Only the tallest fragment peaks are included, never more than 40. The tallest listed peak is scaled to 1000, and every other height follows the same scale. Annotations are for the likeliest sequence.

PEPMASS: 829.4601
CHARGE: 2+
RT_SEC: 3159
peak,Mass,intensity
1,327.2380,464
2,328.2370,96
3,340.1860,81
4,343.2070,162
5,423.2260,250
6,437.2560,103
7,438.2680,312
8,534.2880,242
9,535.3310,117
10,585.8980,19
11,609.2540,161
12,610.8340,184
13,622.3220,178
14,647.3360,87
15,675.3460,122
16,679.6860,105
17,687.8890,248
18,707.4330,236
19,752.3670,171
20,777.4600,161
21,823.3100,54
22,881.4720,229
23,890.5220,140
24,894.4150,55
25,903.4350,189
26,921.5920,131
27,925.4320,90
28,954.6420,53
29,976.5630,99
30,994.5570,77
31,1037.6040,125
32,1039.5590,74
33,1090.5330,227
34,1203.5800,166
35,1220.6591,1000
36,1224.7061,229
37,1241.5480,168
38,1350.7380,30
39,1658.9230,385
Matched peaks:
  777.46 y6
  890.52 y7
  881.47 b9
  994.56 b10
  647.34 y5-NH3
  437.26 y7-NH3++
  976.56 b10-H2O
Possible peptides:
- ANGLDLSPILYKPEK: 60%
Observed mass: 1656.906 Da

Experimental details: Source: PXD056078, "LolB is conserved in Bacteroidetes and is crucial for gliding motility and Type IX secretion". The sample under study is from Flavobacterium johnsoniae. Membranes pelleted by ultracentrifugation, inner membrane solubilized with N-lauroylsarcosine; FASP trypsin digestion; nanoElute2 60 min gradient, C18 25 cm column; timsTOF Pro PASEF; PEAKS label-free quantification. Peptides were generated by digestion with trypsin. The mass spectrometer used for acquisition was timsTOF Pro.